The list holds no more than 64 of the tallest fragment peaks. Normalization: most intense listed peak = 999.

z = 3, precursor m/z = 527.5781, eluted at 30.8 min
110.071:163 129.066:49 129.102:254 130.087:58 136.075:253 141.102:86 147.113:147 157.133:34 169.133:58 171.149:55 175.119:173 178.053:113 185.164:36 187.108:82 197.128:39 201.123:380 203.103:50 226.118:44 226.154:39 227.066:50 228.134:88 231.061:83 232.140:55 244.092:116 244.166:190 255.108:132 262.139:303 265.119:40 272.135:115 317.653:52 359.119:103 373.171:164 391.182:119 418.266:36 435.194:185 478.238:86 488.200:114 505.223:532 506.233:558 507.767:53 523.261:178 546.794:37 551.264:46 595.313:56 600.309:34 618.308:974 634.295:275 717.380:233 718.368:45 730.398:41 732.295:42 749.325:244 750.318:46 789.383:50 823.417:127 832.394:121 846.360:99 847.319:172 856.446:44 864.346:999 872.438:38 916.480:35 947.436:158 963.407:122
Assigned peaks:
mz,ion
147.113,y1
262.139,y2
391.182,y3
505.223,y4
618.308,y5
717.380,y6
832.394,y7
947.436,y8
272.135,b2
435.194,b3
506.233,b4
634.295,b5
317.653,b5++
749.325,b6
864.346,b7
963.407,b8
129.102,y1-H2O
130.087,y1-NH3
373.171,y3-H2O
488.200,y4-NH3
600.309,y5-H2O
255.108,b2-NH3
732.295,b6-NH3
847.319,b7-NH3
478.238,a4
228.134,internal LN
231.061,internal DD
244.092,internal QD
359.119,internal QDD
136.075,immonium Y
Leading candidate: DRYAQDDVLNEDK - 99%
Mods: none
Molecular formula: C65H101N19O27
Monoisotopic mass: 1579.7114 Da
Error: +0.7 ppm
Intensity explained: 72%
Cleavages seen: 11 of 12
From protein: Inosine-5'-monophosphate dehydrogenase (guaB, A0A9R0NRH9)
Protein's organism: Amycolatopsis mediterranei

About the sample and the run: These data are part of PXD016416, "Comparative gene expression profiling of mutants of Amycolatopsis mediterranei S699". Sample species: Amycolatopsis mediterranei S699. The sample: material: cells. The sample was digested using trypsin. Recorded on Q Exactive.